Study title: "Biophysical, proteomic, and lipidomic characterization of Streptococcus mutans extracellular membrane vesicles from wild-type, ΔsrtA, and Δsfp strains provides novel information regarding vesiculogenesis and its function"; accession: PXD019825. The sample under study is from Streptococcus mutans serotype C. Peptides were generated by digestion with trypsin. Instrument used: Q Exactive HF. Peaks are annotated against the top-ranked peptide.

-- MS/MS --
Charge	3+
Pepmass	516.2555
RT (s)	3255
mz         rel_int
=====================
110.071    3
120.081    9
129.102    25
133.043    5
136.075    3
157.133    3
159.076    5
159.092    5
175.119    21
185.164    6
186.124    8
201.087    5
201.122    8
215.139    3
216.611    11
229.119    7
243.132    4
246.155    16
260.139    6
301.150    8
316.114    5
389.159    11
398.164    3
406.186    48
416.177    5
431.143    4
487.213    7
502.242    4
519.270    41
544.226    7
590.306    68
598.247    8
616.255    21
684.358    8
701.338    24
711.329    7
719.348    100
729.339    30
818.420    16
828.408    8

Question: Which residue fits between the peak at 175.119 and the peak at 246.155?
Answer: The gap is 71.036, which matches alanine (A), residue mass 71.037.

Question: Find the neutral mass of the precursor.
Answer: The m/z less the proton mass (1.00728), all multiplied by 3, is 1545.745 Da.

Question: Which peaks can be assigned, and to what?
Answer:
133.043: imm. C(cam)
175.119: y1
186.124: b2
201.087: int. AE
201.122: int. VE-CO
215.139: int. EL-CO
229.119: int. VE
243.132: int. EL
246.155: y2
260.139: y4 2+
301.150: b3
316.114: int. DAE
389.159: y3-NH3
398.164: b4-H2O
406.186: y3
416.177: b4
431.143: int. DDAE
487.213: b5
502.242: y4-NH3
519.270: y4
590.306: y5
598.247: b6-H2O
616.255: b6
701.338: y6-H2O
711.329: b7-H2O
719.348: y6
729.339: b7
818.420: y7
828.408: b8

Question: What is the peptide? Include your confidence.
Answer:
1. GKDDAELVEALC[+57.0215]AR [secure, 99%]